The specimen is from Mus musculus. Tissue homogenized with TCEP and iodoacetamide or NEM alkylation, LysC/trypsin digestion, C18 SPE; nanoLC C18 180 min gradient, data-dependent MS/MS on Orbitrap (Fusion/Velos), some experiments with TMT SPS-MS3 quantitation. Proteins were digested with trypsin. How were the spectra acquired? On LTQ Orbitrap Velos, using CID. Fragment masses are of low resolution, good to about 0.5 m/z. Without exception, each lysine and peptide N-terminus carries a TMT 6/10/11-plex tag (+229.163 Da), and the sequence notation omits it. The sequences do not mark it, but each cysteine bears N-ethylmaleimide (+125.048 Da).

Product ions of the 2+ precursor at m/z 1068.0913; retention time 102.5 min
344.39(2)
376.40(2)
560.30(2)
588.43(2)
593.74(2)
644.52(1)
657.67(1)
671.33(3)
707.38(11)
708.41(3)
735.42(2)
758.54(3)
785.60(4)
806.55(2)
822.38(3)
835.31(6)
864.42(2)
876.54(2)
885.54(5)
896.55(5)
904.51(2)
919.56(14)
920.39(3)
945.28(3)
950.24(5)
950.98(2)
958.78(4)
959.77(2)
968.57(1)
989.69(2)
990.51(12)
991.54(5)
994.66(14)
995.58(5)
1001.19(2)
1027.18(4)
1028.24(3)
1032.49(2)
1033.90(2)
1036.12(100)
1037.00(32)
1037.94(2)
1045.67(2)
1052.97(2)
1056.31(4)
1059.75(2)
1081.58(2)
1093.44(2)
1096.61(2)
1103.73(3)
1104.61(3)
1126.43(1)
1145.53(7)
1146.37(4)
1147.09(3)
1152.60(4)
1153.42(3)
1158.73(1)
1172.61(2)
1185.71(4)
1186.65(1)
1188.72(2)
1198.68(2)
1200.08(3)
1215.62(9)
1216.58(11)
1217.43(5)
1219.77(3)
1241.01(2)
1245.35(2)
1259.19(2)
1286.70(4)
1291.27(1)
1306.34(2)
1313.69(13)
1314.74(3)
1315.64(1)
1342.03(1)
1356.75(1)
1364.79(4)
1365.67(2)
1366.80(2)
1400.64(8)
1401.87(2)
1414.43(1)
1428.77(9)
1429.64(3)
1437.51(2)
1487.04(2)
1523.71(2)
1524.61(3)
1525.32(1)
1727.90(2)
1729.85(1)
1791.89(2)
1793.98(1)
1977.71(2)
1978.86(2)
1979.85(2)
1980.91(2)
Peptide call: NPFM[Oxidation]SPLLAPDSMLK, secure, 99%
PTMs: oxidation on M4 | Elemental formula: C91[13C]8H161N19[15N]2O26S2 | Calculated mass: 2134.1572 Da | Precursor error: +5.1 ppm | Intensity explained: 24% | Cleavages seen: 6 of 14 | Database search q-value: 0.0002 | From protein: Hormone-sensitive lipase (Lipe, P54310) | Position in protein: 667-681 | Organism: Mus musculus | Stretches of unproven order: P2-F3, M4-L7, A9-D11, S12-L14
What each peak is:
y1 376.40
a3 560.30
b3 588.43
y4 707.38
y4+i 708.41
y14^2 896.55
y6 or b6 919.56
y7 990.51
y7+i 991.54
y8 1103.73
b8 1145.53
b8+i 1146.37
y9 or b9 1216.58
y10 or b10 1313.69
b11 1428.77
b11+i 1429.64
y14 1791.89